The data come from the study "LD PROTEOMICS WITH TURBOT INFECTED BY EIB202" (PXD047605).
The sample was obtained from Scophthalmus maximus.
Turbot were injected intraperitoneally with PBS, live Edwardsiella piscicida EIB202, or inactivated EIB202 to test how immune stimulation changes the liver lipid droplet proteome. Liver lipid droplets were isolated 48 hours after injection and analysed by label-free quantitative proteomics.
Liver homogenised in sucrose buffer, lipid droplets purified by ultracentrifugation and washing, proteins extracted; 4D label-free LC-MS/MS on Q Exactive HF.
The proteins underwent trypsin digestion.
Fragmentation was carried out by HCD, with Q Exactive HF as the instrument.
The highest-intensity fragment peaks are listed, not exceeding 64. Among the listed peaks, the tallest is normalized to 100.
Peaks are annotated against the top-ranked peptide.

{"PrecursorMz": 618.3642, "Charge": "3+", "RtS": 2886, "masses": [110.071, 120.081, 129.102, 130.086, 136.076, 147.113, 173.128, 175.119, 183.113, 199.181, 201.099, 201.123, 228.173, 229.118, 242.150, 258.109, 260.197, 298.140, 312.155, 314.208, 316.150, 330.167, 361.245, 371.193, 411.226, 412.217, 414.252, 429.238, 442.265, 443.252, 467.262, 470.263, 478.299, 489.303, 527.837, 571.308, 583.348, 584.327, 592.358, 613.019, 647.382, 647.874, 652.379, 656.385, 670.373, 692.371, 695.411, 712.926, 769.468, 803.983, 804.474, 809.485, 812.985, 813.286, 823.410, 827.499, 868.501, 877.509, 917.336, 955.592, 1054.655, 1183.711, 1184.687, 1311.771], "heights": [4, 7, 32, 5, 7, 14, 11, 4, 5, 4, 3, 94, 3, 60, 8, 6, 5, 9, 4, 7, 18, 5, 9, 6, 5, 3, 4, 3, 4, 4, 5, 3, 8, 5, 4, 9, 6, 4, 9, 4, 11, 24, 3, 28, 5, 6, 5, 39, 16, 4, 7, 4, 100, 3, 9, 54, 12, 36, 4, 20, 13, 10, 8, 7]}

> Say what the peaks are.
| m/z | ion |
|---|---|
| 812.985 | y14^2 |
| 201.123 | a2 |
| 229.118 | b2 |
| 827.499 | y7 |
| 712.926 | y12^2 |
| 877.509 | y15^2 |
| 129.102 | y1-H2O |
| 656.385 | y11^2 |
| 647.874 | y11-NH3^2 |
| 955.592 | y8 |
| 316.150 | b3 |
| 769.468 | y13^2 |
| 147.113 | y1 |
| 1054.655 | y9 |
| 868.501 | y15-H2O^2 |
| 647.382 | y11-H2O^2 |
| 1183.711 | y10 |
| 298.140 | b3-H2O |
| 361.245 | y3 |
| 592.358 | y10^2 |
| 478.299 | y8^2 |
| 242.150 | int(LQ) |
| 804.474 | y14-NH3^2 |
| 1311.771 | y11 |
| 314.208 | int(SLL) |
| 371.193 | int(LQE) |
| 583.348 | y10-H2O^2 |
| 258.109 | int(QE) |
| 130.086 | y1-NH3 |
| 260.197 | y2 |
| 330.167 | int(ESL) |
| 489.303 | y4 |
| 467.262 | int(PQIQ) |
| 670.373 | b6 |
| 411.226 | b4-H2O |
| 442.265 | int(SLLQ) |
| 803.983 | y14-H2O^2 |
| 809.485 | y7-H2O |
| 414.252 | y7^2 |
| 527.837 | y9^2 |
| 312.155 | int(ESL-H2O) |
| 443.252 | int(ESLL) |
| 228.173 | int(VK) |
| 470.263 | int(LQEV) |
| 429.238 | b4 |

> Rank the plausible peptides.
- VESLLQEVKPQIQTLK [high, 99%]

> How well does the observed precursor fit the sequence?
The mass error is +2.1 ppm, as the calculated m/z is 618.3629.

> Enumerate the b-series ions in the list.
b2, b3, b4 and b6.

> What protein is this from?
Proteasome activator complex subunit 1 (psme1, A0A2U9CW66), residues 111 to 126; it is shared, with other genes numbering 2.